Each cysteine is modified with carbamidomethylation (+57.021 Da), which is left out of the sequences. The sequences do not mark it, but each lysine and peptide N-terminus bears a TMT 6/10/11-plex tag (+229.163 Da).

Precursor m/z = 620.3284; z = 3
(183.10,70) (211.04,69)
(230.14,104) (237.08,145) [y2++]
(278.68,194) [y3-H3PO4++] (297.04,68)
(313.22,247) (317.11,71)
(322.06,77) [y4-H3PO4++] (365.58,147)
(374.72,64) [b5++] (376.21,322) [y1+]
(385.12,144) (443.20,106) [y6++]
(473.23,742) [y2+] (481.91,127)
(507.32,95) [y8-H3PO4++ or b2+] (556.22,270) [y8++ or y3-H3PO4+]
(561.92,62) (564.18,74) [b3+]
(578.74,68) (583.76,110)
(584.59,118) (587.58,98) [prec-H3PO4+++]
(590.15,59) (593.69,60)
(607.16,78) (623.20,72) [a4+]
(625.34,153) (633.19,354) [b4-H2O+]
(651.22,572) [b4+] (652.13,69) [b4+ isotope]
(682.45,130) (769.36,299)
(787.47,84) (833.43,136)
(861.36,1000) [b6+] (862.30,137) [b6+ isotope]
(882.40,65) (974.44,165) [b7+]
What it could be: {"NYGSPLISGST(ph)PK": 0.85, "NYGSPLISGS(ph)TPK": 0.10}
The site of the modification is ambiguous.
Elemental formula: C74[13C]8H134N17[15N]2O27P
Monoisotopic mass: 1857.9643 Da
Explained intensity: 65%
From protein: Mediator of RNA polymerase II transcription subunit 1 (MED1, Q15648)
Precursor neutral mass: 1857.963 Da

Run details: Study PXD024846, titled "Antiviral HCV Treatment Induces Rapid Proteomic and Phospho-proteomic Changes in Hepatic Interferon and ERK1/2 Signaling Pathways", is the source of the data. Sample: Homo sapiens. The study asks how the liver proteome and phosphoproteome change when chronic hepatitis C is treated with direct-acting antivirals. Paired liver biopsies from 8 patients, taken before and immediately after treatment, were TMT-labelled and analysed for global proteins and phosphopeptides. Experimental condition: material: liver biopsy; clinical group: chronic hepatitis C virus infection; treatment: before and after direct-acting antiviral therapy mixed in TMT plex. The data come from Orbitrap Fusion. Fragment masses are of low resolution, good to about 0.5 m/z.